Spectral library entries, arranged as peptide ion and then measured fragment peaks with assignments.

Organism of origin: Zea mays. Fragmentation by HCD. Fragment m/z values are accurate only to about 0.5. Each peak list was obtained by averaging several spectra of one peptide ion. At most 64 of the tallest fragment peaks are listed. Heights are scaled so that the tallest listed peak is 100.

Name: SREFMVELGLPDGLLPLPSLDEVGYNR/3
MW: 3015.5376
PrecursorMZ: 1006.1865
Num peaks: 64
183.8 14
185.7 5
211.8 8
213.6 8
270.7 22
287.7 4
337.7 4
355.7 13
383.7 12
413.8 6
468.7 7
496.7 6
509.6 9 y4
525.7 4 b9²⁺
575.5 23 y10²⁺
576.3 18
608.6 8 y5
623.6 4
631.8 4
651.5 4 b5
680.8 5 y12²⁺
717.3 5
737.5 22 y6
738.6 6 y6+i
750.6 7 b6
852.6 10 y7
853.6 4 y7+i
879.6 10 b7 or y16²⁺
880.6 5
965.7 7 y8
992.7 6 b8
1049.7 16 b9
1050.7 9 b9+i
1052.7 9 y9
1053.7 4 y9+i
1132.8 4
1134.8 18
1135.8 9
1149.8 59 y10
1150.7 34 y10+i
1151.7 9
1162.8 39 b10
1163.7 25 b10+i
1164.7 7
1262.8 5 y11
1342.8 4 y12-NH3
1360.0 100 y12
1360.7 72
1361.7 21
1374.8 8 b12
1375.7 6 b12+i
1431.8 9 b13
1432.8 7 b13+i
1472.9 6 y13
1473.9 5 y13+i
1516.9 5
1517.9 4
1544.9 10 b14
1545.9 8 b14+i
1630.0 9 a15
1631.0 8
1658.0 13 b15
1659.0 12 b15+i
1660.0 5
How sure: 99%

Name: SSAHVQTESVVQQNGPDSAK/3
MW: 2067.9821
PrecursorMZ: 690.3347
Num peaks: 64
129.1 13 y1-H2O
130.1 12
136.1 10
147.2 19 y1
171.1 9
175.1 23 b2
182.0 16
185.0 10
228.1 12 b3-H2O
246.1 11 b3
263.1 18
282.1 17
300.2 17
305.2 15 y3
321.3 17
346.1 10
347.3 9
353.2 18
364.1 11
383.2 15 b4
392.3 12
430.3 18
446.4 15
454.2 9
455.3 23
463.9 16
482.3 28 b5
499.5 12
516.3 9
517.3 16 y5
518.4 11
550.4 10
574.3 29 y6
588.4 14
610.4 21 b6
654.3 9
671.5 10
672.5 26
681.2 10
685.4 26
693.4 9 b7-H2O
711.4 10 b7
782.5 100
783.4 23
799.4 30 y8-NH3
816.5 16 y8
822.4 9 b8-H2O
840.5 16 b8
869.6 47
870.5 14
909.5 52 b9-H2O
910.4 23
926.6 11 b18²⁺ or y9-H2O
927.5 62 b9
928.5 19 b9+i
944.5 17 y9
1008.5 46 b10-H2O
1009.5 16 b10-H2O+i
1016.6 13
1026.5 22 b10
1043.6 16 y10
1053.6 10
1117.7 11
1125.6 13 b11
How sure: 99%